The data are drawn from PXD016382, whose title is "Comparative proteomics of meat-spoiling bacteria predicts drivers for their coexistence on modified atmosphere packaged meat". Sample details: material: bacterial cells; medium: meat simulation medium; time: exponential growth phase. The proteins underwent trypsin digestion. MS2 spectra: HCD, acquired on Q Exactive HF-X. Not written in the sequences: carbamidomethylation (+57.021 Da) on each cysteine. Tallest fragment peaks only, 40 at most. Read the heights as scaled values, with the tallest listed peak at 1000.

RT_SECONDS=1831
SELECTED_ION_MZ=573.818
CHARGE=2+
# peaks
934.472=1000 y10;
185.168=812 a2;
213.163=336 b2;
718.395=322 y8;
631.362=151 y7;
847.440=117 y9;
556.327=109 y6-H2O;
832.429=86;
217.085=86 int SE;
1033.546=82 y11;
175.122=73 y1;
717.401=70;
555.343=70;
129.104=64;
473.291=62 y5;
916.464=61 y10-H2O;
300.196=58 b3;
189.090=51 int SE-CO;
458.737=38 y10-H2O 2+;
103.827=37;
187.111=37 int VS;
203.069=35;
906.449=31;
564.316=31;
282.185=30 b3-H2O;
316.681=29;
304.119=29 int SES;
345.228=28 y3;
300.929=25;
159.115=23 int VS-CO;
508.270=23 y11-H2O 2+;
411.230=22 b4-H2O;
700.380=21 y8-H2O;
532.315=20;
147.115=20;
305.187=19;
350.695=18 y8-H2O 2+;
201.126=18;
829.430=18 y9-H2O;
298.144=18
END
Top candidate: IVSESGTGAGIR
Match confidence: firm, 99%
Molecular formula: C47H83N15O18 | Share of listed intensity explained: 86% | Neutral mass: 1145.621 Da | Order taken from the database: G6-T7, G8-A9, G10-I11